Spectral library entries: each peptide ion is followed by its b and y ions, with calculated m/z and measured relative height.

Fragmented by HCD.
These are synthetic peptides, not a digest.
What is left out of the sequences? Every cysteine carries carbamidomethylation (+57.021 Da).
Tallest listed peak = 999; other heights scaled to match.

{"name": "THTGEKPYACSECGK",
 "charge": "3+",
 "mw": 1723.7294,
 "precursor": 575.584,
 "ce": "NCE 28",
 "MZ": [147.113, 204.134, 239.114, 340.162, 364.165, 370.639, 376.190, 397.183, 457.722, 493.241, 526.226, 536.215, 573.256, 580.240, 600.263, 654.321, 664.784, 681.293, 693.295, 740.270, 743.819, 761.308, 789.819, 811.307, 974.371, 1071.423],
 "ab": [24, 27, 554, 76, 52, 11, 16, 4, 33, 29, 33, 202, 18, 52, 58, 38, 12, 23, 201, 95, 999, 10, 13, 105, 45, 183],
 "assignment": ["y1", "y2", "b2", "b3", "y3", "y6++", "b7++", "b4", "b8++", "b9++", "b5", "y9++", "b10++", "y5", "y10++", "b6", "y11++", "b12++", "y12++", "y6", "y13++", "b13++", "b14++", "y7", "y8", "y9"]}

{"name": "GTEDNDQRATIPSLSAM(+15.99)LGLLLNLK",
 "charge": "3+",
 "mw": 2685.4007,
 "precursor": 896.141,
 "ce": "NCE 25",
 "MZ": [147.113, 159.076, 260.197, 374.240, 487.324, 494.210, 515.820, 544.734, 551.339, 594.855, 600.408, 601.276, 649.802, 651.397, 693.318, 713.492, 743.439, 749.860, 770.513, 793.376, 799.981, 828.895, 883.598, 902.413, 958.955, 987.465, 1030.633, 1044.007, 1088.460, 1100.549, 1101.670, 1157.091, 1188.702, 1201.544, 1301.786, 1385.629, 1388.818, 1485.871, 1498.713, 1585.745],
 "ab": [58, 17, 58, 191, 155, 25, 29, 150, 26, 22, 118, 117, 57, 46, 53, 74, 999, 90, 413, 50, 60, 29, 174, 114, 75, 59, 157, 43, 137, 56, 112, 25, 203, 779, 27, 19, 35, 293, 46, 24],
 "assignment": ["y1", "b2", "y2", "y3", "y4", "b9++", "y9++", "b10++", "y10++", "y11++", "y5", "b11++", "b12++", "y12++", "b13++", "y6", "y14++", "b14++", "y7", "b15++", "y15++", "b16++", "y8", "b17++", "b18++", "b19++", "y9", "b20++", "b10", "b21++", "y10", "b22++", "y11", "b11", "y12", "b13", "y13", "y14", "b14", "b15"]}

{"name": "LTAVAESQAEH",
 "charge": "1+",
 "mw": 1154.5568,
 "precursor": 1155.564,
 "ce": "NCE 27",
 "MZ": [156.077, 285.119, 286.176, 356.156, 385.245, 456.282, 484.215, 571.247, 585.324, 672.356, 700.290, 771.327, 800.415, 870.395, 871.452, 941.432, 1000.495, 1042.480],
 "ab": [191, 112, 64, 327, 149, 128, 331, 999, 283, 144, 470, 617, 388, 199, 639, 250, 569, 54],
 "assignment": ["y1", "y2", "b3", "y3", "b4", "b5", "y4", "y5", "b6", "b7", "y6", "y7", "b8", "y8", "b9", "y9", "b10", "y10"]}

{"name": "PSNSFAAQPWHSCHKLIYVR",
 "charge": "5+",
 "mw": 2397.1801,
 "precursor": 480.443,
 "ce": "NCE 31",
 "MZ": [175.119, 185.092, 274.187, 299.135, 386.167, 396.261, 437.251, 438.236, 464.790, 532.614, 544.805, 550.335, 588.321, 604.273, 622.658, 656.851, 663.419, 675.310, 749.890, 791.514, 798.417, 928.573, 1088.603, 1175.635],
 "ab": [264, 152, 23, 240, 789, 51, 277, 188, 123, 680, 37, 471, 388, 153, 88, 815, 616, 49, 301, 182, 999, 107, 75, 137],
 "assignment": ["y1", "b2", "y2", "b3", "b4", "y6++", "y3", "y10+++", "y7++", "y12+++", "y8++", "y4", "y9++", "b6", "y15+++", "y10++", "y5", "b7", "y11++", "y6", "y12++", "y7", "y8", "y9"]}

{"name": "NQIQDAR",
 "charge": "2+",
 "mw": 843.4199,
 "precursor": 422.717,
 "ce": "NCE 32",
 "MZ": [175.119, 243.109, 246.156, 365.696, 489.242, 602.326, 730.384],
 "ab": [879, 449, 973, 481, 882, 999, 648],
 "assignment": ["y1", "b2", "y2", "y6++", "y4", "y5", "y6"]}

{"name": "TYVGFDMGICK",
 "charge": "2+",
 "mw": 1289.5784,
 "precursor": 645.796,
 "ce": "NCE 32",
 "MZ": [147.113, 265.118, 307.143, 364.187, 420.228, 421.208, 477.249, 513.741, 608.289, 723.316, 870.385, 927.406, 1026.475],
 "ab": [55, 932, 538, 46, 82, 17, 234, 16, 345, 228, 176, 999, 822],
 "assignment": ["y1", "b2", "y2", "b3", "y3", "b4", "y4", "y9++", "y5", "y6", "y7", "y8", "y9"]}

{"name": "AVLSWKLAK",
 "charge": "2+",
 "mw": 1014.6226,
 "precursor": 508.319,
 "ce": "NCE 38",
 "MZ": [147.113, 171.113, 218.150, 284.197, 323.208, 331.234, 366.724, 371.229, 423.266, 459.329, 472.800, 557.308, 645.408, 685.403, 732.440, 798.487, 845.524, 944.593],
 "ab": [293, 999, 262, 88, 27, 485, 105, 39, 112, 406, 11, 6, 324, 8, 717, 25, 410, 11],
 "assignment": ["y1", "b2", "y2", "b3", "y5++", "y3", "y6++", "b4", "y7++", "y4", "y8++", "b5", "y5", "b6", "y6", "b7", "y7", "y8"]}

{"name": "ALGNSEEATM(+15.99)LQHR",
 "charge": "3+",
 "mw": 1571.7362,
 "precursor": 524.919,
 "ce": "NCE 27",
 "MZ": [156.593, 175.119, 185.128, 242.150, 312.178, 350.682, 356.193, 401.205, 436.724, 440.236, 443.225, 501.245, 553.320, 565.767, 609.283, 666.304, 694.815, 700.356, 751.357, 801.404, 872.441, 1001.483, 1130.526, 1217.558],
 "ab": [1, 19, 115, 14, 27, 4, 7, 6, 9, 25, 3, 88, 23, 31, 91, 84, 999, 30, 45, 21, 23, 18, 8, 4],
 "assignment": ["y2++", "y1", "b2", "b3", "y2", "y5++", "b4", "y6++", "y7++", "y3", "b5", "y8++", "y4", "y9++", "y10++", "y11++", "y12++", "y5", "y13++", "y6", "y7", "y8", "y9", "y10"]}

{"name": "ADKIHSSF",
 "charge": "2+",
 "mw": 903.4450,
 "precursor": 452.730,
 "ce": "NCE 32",
 "MZ": [166.086, 187.071, 253.118, 283.158, 315.166, 326.674, 340.150, 359.698, 370.190, 417.211, 428.250, 477.209, 565.309, 590.293, 652.341, 718.388, 739.373, 833.415],
 "ab": [999, 291, 513, 181, 91, 183, 62, 231, 115, 259, 222, 471, 352, 196, 103, 321, 66, 182],
 "assignment": ["y1", "b2", "y2", "b5++", "b3", "b6++", "y3", "y6++", "b7++", "y7++", "b4", "y4", "b5", "y5", "b6", "y6", "b7", "y7"]}

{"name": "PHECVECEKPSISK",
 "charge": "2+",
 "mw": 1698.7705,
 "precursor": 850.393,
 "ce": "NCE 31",
 "MZ": [147.113, 234.145, 235.119, 347.229, 364.162, 434.261, 524.192, 531.314, 585.239, 623.261, 633.766, 659.409, 668.815, 677.282, 733.337, 733.824, 752.303, 777.340, 788.451, 801.866, 912.334, 948.482, 1041.376, 1077.525, 1169.471, 1176.593, 1336.624, 1465.666, 1466.640],
 "ab": [29, 162, 999, 56, 211, 52, 100, 602, 14, 121, 12, 115, 20, 43, 78, 144, 131, 54, 34, 442, 53, 103, 139, 170, 203, 95, 204, 309, 286],
 "assignment": ["y1", "y2", "b2", "y3", "b3", "y4", "b4", "y5", "b9++", "b5", "b10++", "y6", "y11++", "b11++", "y12++", "b12++", "b6", "b13++", "y7", "y13++", "b7", "y8", "b8", "y9", "b9", "y10", "y11", "y12", "b12"]}

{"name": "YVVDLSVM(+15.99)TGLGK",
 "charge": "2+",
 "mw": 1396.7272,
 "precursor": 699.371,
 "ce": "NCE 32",
 "MZ": [147.113, 204.134, 263.139, 317.218, 361.199, 362.207, 374.240, 461.257, 475.287, 477.234, 590.318, 622.323, 721.391, 808.423, 921.507, 1036.534, 1135.603, 1234.671],
 "ab": [24, 122, 999, 44, 7, 51, 123, 40, 203, 130, 28, 207, 175, 518, 256, 495, 607, 30],
 "assignment": ["y1", "y2", "b2", "y3", "y7++", "b3", "y4", "y9++", "y5", "b4", "b5", "y6", "y7", "y8", "y9", "y10", "y11", "y12"]}

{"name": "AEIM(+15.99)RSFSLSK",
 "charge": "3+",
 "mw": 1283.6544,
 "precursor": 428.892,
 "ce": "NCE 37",
 "MZ": [147.113, 201.087, 234.145, 314.171, 347.229, 412.735, 434.261, 486.253, 542.795, 581.329, 617.308, 668.361, 704.340, 824.462, 971.498],
 "ab": [676, 445, 999, 12, 107, 50, 176, 100, 77, 54, 23, 64, 19, 91, 13],
 "assignment": ["y1", "b2", "y2", "b3", "y3", "y7++", "y4", "y8++", "y9++", "y5", "b5", "y6", "b6", "y7", "y8"]}

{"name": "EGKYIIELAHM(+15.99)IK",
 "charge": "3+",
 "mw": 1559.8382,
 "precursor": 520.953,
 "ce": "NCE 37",
 "MZ": [147.113, 260.197, 272.649, 308.168, 315.166, 364.710, 407.232, 429.231, 478.230, 485.773, 542.315, 544.291, 591.314, 615.328, 623.847, 704.398, 716.405, 728.412, 833.440, 857.455, 970.539],
 "ab": [617, 256, 399, 230, 123, 208, 684, 90, 437, 94, 57, 999, 666, 968, 49, 215, 51, 522, 140, 392, 201],
 "assignment": ["y1", "y2", "y4++", "y5++", "b3", "y6++", "y3", "y7++", "b4", "y8++", "y9++", "y4", "b5", "y5", "y10++", "b6", "y12++", "y6", "b7", "y7", "y8"]}

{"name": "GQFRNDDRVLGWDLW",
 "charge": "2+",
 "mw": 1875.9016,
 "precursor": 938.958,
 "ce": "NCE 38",
 "MZ": [186.087, 205.097, 318.181, 333.156, 489.257, 495.231, 544.765, 601.307, 603.300, 629.818, 718.327, 722.858, 780.371, 833.354, 836.913, 846.418, 989.455, 1044.562, 1159.589, 1274.616, 1388.659],
 "ab": [333, 263, 111, 40, 118, 209, 41, 34, 42, 56, 464, 73, 999, 405, 24, 197, 16, 220, 174, 32, 53],
 "assignment": ["b2", "y1", "y2", "b3", "b4", "b8++", "b9++", "b10++", "b5", "b11++", "b6", "b12++", "b13++", "b7", "b14++", "y13++", "b8", "y8", "y9", "y10", "y11"]}